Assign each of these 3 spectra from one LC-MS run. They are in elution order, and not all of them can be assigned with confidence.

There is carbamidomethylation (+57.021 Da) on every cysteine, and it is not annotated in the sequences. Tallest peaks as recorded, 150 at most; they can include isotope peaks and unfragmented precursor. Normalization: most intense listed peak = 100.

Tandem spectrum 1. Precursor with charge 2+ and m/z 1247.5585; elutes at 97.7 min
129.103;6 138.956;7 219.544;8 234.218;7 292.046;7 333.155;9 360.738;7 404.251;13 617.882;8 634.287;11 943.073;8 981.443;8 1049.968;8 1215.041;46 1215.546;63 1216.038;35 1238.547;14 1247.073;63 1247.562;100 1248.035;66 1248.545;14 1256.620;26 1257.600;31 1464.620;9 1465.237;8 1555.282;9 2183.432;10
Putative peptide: AFNAETFTFHADM[Oxidation]CTLSEKEK as its M+1 isotope (prob. 60%)
Fragment assignments: 129.103 [y1-H2O], 333.155 [b3], 404.251 [y3], 634.287 [b6], 1238.547 [prec-NH3++], 1464.620 [y12]

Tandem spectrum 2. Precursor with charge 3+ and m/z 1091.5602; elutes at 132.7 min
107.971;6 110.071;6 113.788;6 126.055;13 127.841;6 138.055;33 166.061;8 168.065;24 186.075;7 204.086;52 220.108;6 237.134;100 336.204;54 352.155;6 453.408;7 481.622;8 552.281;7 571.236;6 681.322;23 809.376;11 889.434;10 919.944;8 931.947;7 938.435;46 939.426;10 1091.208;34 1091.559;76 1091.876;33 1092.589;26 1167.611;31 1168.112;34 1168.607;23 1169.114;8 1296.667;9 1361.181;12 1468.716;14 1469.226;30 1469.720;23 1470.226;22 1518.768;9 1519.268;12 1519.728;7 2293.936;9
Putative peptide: VHVSEEGAEPEAMLEVLGPKPALPAGTEDTAK (prob. 60%)
Fragment assignments: 110.071 [imm(H)], 237.134 [b2], 336.204 [b3], 552.281 [b5], 571.236 [internal PAGTED], 681.322 [b6], 809.376 [b8], 889.434 [y9], 938.435 [b9], 1091.559 [prec+++], 1296.667 [y26++], 1361.181 [y27++], 1468.716 [b29-H2O++], 1469.226 [y29++], 1469.720 [y29++ 13C], 1470.226 [y29++ 13C2], 1518.768 [y30++], 1519.268 [y30++ 13C], 1519.728 [b30-NH3++]

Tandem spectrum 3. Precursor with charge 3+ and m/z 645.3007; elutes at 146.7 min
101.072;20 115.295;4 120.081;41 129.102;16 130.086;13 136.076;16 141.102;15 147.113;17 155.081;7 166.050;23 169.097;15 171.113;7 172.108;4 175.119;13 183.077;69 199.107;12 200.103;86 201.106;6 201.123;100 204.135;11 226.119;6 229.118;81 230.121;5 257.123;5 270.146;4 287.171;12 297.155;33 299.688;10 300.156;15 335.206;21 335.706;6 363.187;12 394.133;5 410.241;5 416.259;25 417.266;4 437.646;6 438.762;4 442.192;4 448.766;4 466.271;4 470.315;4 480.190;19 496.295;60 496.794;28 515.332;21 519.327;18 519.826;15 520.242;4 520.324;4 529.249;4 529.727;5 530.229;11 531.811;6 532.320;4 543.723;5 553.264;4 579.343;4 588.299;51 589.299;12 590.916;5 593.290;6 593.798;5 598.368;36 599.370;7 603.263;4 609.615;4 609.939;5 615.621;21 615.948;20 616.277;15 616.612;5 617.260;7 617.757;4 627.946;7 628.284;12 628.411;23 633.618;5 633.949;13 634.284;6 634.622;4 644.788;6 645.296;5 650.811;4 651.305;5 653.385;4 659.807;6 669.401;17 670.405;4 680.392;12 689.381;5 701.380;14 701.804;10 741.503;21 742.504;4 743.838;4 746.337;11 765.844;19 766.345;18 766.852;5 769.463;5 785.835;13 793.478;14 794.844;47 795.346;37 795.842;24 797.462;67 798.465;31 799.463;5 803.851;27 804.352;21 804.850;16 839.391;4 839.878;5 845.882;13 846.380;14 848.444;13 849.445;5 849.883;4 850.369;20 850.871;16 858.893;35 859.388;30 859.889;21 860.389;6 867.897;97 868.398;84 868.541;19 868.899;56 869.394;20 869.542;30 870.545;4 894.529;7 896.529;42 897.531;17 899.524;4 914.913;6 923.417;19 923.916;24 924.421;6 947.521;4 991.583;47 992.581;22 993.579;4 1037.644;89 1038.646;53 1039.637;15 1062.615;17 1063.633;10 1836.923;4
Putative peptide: AQGFTEDSIVFLPQTDK and a calcium ion in place of two protons (+37.947 Da), position not fixed by the fragments (prob. 90%)
Fragment assignments: 101.072 [imm(Q)], 120.081 [imm(F)], 129.102 [y1-H2O], 130.086 [y1-NH3], 147.113 [y1], 172.108 [a2], 183.077 [b2-NH3], 200.103 [b2], 201.106 [b2 13C], 257.123 [b3], 363.187 [y3], 442.192 [internal PQTD], 588.299 [y5], 589.299 [y5 13C], 617.260 [b6-NH3], 645.296 [prec+++], 650.811 [y11++], 701.380 [y6], 765.844 [y13++], 766.345 [y13++ 13C], 766.852 [y13++ 13C2], 839.391 [y14++], 848.444 [y7], 849.445 [y7 13C], 858.893 [y15-H2O++], 859.388 [y15-H2O++ 13C], 859.889 [y15-H2O++ 13C2], 860.389 [y15-H2O++ 13C3], 867.897 [y15++], 868.398 [y15++ 13C], 868.899 [y15++ 13C2], 869.394 [y15++ 13C3], 923.417 [y16-NH3++], 923.916 [y16-NH3++ 13C], 924.421 [y16-NH3++ 13C2], 947.521 [y8]

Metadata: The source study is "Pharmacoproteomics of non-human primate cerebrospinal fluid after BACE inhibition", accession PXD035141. The sample was taken from Macaca mulatta. CSF (50 µL) digested with LysC and trypsin by FASP, desalted on C18 STAGE tips. 1 µg peptides on EASY-nLC 1000, 50 cm C18 column, 270 min gradient, Q Exactive, top 10 fragmentation, label-free quantification. Sample details: material: cerebrospinal fluid. Enzyme: trypsin. Instrument used: Q Exactive. Fragmentation used: HCD.